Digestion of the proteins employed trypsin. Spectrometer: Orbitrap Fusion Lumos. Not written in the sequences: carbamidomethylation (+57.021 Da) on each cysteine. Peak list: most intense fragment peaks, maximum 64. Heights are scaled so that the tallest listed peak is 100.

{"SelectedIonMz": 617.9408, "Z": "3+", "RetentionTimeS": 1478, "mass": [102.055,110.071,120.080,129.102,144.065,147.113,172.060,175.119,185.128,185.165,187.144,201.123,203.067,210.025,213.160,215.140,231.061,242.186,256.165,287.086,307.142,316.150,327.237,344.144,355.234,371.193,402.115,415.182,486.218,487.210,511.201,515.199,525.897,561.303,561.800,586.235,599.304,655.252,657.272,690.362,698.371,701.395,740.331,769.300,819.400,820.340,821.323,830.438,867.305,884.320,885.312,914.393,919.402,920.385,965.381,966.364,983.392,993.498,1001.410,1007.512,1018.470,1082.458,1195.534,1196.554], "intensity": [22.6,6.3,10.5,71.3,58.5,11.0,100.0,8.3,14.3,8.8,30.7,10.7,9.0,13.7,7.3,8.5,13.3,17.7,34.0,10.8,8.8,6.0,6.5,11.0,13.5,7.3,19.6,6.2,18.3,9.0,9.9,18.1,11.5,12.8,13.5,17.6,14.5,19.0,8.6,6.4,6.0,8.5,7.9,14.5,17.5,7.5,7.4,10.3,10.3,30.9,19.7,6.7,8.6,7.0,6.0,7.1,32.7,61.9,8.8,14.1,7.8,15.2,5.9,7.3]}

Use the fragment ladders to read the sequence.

Precursor m/z 617.9408 at 3+ works out to 1850.801 Da neutral mass.

y series, read from the C-terminus, beginning at water plus a proton (19.018):
y1 147.113: +128.095 = K
y2 307.142: +160.029 = C(+57.02)
y4 511.201: +204.059 = a gap that may be G + M(+15.99) (this step gives no order)
y6 655.252: +144.051 = a gap that may be G + S (this step gives no order)
y7 769.300: +114.048 = N
y8 884.320: +115.020 = D
y9 983.392: +99.072 = V
y10 1082.458: +99.066 = V
y11 1195.534: +113.076 = L/I
Step from the last y ion to MH+: 656.27 = a gap (residues unknown)

b series, reading in from the N-terminus, initial value a proton (1.007):
b? 172.060: +171.053 = a gap that may be G + N (this step gives no order)
b? 287.086: +115.026 = D
b? 402.115: +115.029 = D
b? 515.199: +113.084 = L/I
b? 586.235: +71.036 = A
b? 657.272: +71.037 = A

These steps get as far as {171.053}DDLAALVVDN{144.051}{204.059}CK, leaving the gaps open. L = Leu or Ile.

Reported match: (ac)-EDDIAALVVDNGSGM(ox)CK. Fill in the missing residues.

(ac)-E weighs 171.053, for the gap of 171.053.
GS weighs 144.053, for the gap of 144.051.
GM(ox) weighs 204.057, for the gap of 204.059.
Total: 1850.803 Da calculated, 1850.801 Da from the precursor.

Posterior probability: 99%
Matched peaks: 102.055 is immonium E | 129.102 is y1-H2O | 144.065 is a1 | 147.113 is y1 | 172.060 is b1 | 256.165 is int. IAA | 287.086 is b2 | 307.142 is y2 | 344.144 is int. DDI | 355.234 is int. AALV | 371.193 is int. DIAA | 402.115 is b3 | 415.182 is int. DDIA | 511.201 is y4 | 515.199 is b4 | 586.235 is b5 | 655.252 is y6 | 657.272 is b6 | 769.300 is y7 | 867.305 is y8-NH3 | 884.320 is y8 | 965.381 is y9-H2O | 966.364 is y9-NH3 | 983.392 is y9 | 1082.458 is y10 | 1195.534 is y11